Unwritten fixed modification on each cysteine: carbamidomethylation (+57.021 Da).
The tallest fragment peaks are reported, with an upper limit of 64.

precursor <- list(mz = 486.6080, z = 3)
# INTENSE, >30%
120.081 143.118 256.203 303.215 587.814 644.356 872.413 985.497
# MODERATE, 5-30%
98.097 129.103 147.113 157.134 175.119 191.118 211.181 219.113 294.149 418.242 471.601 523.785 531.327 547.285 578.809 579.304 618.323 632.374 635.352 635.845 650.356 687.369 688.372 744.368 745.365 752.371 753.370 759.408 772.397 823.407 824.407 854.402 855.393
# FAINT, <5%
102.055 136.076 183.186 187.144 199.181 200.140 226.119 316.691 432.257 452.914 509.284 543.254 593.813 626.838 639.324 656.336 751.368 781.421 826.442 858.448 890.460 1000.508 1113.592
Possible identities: no peptide assigned
Neutral mass: 1456.802 Da

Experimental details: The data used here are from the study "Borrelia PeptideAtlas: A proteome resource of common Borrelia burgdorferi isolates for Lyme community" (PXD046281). Sample: Borreliella burgdorferi. Recorded for this sample: run type: fraction series; strain: B31-5A4; extract: total proteome, high pH reversed-phase fractionation; fraction: fraction 11.